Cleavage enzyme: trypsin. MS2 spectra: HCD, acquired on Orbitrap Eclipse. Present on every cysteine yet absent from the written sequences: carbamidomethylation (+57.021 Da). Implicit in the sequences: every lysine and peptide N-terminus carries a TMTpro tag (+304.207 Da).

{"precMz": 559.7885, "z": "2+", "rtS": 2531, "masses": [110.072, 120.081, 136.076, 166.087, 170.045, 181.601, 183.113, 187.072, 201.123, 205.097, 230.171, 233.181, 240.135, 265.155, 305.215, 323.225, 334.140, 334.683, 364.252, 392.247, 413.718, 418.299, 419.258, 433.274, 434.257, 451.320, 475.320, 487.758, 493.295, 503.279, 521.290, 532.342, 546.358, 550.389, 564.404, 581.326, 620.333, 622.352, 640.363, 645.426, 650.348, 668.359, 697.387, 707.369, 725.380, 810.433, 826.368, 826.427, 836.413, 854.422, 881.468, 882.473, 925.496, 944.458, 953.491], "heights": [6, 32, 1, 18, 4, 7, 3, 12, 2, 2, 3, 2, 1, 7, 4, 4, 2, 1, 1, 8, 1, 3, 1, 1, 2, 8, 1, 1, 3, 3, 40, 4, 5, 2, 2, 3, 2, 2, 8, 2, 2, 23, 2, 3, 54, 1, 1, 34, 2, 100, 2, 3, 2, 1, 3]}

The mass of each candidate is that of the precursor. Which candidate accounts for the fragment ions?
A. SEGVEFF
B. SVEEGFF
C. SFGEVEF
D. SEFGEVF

(D)

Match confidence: secure, 99%
Labelled peaks: 854.422 b(5), 725.380 b(4), 521.290 b(2), 826.427 a(5), 120.081 imm(F), 668.359 b(3), 166.087 y(1), 187.072 internal-GE, 640.363 a(3), 392.247 b(1), 265.155 y(2), 305.215 intact tag, 493.295 a(2), 707.369 b(4)-H2O, 953.491 b(6), 503.279 b(2)-H2O, 334.140 internal-EFG, 925.496 a(6), 650.348 b(3)-H2O, 836.413 b(5)-H2O, 697.387 a(4), 205.097 internal-FG, 364.252 a(1)